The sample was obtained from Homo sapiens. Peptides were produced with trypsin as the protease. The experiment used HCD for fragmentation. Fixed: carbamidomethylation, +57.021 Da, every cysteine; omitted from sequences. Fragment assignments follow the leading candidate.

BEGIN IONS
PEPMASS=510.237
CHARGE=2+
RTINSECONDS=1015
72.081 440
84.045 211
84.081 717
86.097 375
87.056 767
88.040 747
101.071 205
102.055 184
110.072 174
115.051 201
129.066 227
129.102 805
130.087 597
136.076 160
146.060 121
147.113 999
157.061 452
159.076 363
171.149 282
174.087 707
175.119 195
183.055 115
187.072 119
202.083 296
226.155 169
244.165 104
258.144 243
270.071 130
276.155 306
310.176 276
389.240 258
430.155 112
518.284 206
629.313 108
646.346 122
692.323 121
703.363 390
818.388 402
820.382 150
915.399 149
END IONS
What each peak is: 84.045 imm E-H2O; 84.081 imm K-NH3; 86.097 imm L/I; 87.056 a1; 101.071 imm Q; 102.055 imm E; 129.102 y1-H2O; 130.087 y1-NH3; 147.113 y1; 174.087 a2; 202.083 b2; 258.144 y2-H2O; 276.155 y2; 389.240 y3; 430.155 N(deam)GQE internal; 518.284 y4; 629.313 y5-NH3; 646.346 y5; 703.363 y6; 818.388 y7
Proposed peptides:
#1 NSN(deam)GQELEK [very strong, 99%]
Molecular formula: C40H66N12O19 | Bond coverage: 7 of 8 | Order not fixed by the main ion series: N1-S2